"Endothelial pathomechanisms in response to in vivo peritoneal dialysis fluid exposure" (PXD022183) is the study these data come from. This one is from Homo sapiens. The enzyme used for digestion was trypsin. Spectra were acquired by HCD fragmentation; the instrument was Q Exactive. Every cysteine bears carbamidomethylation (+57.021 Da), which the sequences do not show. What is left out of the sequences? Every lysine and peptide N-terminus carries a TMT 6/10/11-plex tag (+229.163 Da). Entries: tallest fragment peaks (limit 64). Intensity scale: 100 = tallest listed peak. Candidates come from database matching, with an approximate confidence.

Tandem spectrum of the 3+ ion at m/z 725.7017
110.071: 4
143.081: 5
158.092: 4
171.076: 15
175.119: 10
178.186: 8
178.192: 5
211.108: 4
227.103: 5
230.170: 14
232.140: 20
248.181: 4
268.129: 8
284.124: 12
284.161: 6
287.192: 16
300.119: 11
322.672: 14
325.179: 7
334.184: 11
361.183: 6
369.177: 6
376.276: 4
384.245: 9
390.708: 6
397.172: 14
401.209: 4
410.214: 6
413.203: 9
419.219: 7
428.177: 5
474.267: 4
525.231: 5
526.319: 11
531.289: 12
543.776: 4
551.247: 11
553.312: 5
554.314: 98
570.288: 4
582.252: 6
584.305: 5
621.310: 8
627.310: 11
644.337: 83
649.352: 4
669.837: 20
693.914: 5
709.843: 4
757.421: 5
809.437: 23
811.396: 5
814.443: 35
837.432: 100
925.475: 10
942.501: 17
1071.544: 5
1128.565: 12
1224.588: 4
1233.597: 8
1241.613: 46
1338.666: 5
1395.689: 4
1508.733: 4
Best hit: GPP(+15.99)GP(+15.99)P(+15.99)GPP(+15.99)GEQGLP(+15.99)GLEGR
How sure: moderate
Precursor neutral mass: 2174.083 Da
Fragment matches: internal P(+15.99)G-CO 143.081 | y1-NH3 158.092 | internal P(+15.99)G 171.076 | y1 175.119 | internal PP(+15.99) 211.108 | internal P(+15.99)P(+15.99) 227.103 | cleaved tag 230.170 | y2 232.140 | internal PP(+15.99)G 268.129 | internal P(+15.99)GP(+15.99) 284.124 | internal GLP(+15.99) 284.161 | b1 287.192 | internal P(+15.99)GE 300.119 | y6++ 322.672 | y3 361.183 | b2 384.245 | internal P(+15.99)GP(+15.99)P(+15.99) 397.172 | internal P(+15.99)GLE 413.203 | internal P(+15.99)GEQ 428.177 | y4 474.267 | internal PP(+15.99)GEQ 525.231 | a4 526.319 | y5 531.289 | internal PP(+15.99)GP(+15.99)P(+15.99)G 551.247 | b4 554.314 | internal PP(+15.99)GEQG 582.252 | y12++ 621.310 | y6-NH3 627.310 | y6 644.337 | b5-H2O 649.352 | y13++ 669.837 | y7 757.421 | a7 809.437 | y16++ 811.396 | y8 814.443 | b7 837.432 | y9-NH3 925.475 | y9 942.501 | y10 1071.544 | y11 1128.565 | y12-NH3 1224.588 | b11 1233.597 | y12 1241.613 | y13 1338.666 | y14 1395.689 | y15 1508.733